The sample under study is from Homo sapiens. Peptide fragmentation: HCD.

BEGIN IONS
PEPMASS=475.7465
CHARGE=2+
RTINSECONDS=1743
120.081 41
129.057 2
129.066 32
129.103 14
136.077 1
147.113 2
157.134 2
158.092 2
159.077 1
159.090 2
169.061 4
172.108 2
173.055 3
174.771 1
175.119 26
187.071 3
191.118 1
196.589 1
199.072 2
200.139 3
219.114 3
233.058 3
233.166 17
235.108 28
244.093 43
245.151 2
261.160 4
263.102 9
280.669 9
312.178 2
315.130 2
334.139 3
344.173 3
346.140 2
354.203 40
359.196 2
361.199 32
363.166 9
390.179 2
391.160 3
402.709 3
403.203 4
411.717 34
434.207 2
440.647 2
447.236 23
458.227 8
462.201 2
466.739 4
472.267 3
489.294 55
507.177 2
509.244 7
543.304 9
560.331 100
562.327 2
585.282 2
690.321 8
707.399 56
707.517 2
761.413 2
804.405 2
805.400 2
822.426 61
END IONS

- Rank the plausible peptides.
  {"GADFAKWR": "secure"}

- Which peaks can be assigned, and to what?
  120.081: imm. F, 129.066: b2, 158.092: y1-NH3, 159.077: internal-AD-CO, 159.090: imm. W, 175.119: y1, 187.071: internal-AD, 191.118: internal-FA-CO, 200.139: internal-AK, 219.114: internal-FA, 235.108: internal-DF-CO, 244.093: b3, 263.102: internal-DF, 280.669: y4^2+, 334.139: internal-ADF, 344.173: y2-NH3, 354.203: y5^2+, 361.199: y2, 363.166: a4, 391.160: b4, 402.709: y6-H2O^2+, 403.203: y6-NH3^2+, 411.717: y6^2+, 434.207: a5, 447.236: y7^2+, 462.201: b5, 466.739: p-H2O^2+, 472.267: y3-NH3, 489.294: y3, 543.304: y4-NH3, 560.331: y4, 707.399: y5, 805.400: y6-NH3, 822.426: y6